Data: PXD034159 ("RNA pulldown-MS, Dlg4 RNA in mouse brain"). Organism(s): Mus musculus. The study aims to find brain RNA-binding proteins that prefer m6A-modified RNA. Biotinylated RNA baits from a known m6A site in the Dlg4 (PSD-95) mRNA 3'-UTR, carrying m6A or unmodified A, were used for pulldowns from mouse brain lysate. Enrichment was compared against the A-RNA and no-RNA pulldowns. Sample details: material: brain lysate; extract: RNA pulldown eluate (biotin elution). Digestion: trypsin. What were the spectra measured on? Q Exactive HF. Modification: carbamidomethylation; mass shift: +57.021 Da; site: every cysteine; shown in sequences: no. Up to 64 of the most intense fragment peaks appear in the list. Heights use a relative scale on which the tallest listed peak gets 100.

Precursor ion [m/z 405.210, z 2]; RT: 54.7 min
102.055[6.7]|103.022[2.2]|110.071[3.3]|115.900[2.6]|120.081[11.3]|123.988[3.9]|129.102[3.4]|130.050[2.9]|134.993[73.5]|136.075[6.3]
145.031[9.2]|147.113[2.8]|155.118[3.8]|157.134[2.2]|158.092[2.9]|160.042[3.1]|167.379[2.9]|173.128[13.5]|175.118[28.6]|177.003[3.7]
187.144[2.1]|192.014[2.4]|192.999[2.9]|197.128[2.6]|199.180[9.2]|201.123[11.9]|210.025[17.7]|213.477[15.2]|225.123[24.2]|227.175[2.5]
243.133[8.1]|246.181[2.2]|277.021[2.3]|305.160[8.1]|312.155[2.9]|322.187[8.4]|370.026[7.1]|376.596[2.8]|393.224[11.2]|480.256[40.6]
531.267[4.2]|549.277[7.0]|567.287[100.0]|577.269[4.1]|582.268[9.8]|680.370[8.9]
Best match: (ac)-SLSSAFR (99%)
PTMs: acetylation on the N-terminus; Monoisotopic mass: 808.4079 Da; Share of listed intensity explained: 59%; Backbone bonds with an ion: 6 of 6; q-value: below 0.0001; Protein match: Advillin (Avil, O88398); Position in protein: 2-8; Order not shown by the fragments: none
Assigned peaks: 567.287 is y5, 480.256 is y4, 175.118 is y1, 225.123 is b2-18, 173.128 is LS-28 internal, 201.123 is LS internal, 120.081 is imm(F), 393.224 is y3, 680.370 is y6, 322.187 is y2, 243.133 is b2, 305.160 is y2-17, 549.277 is y5-18, 102.055 is a1, 312.155 is b3-18, 158.092 is y1-17, 130.050 is b1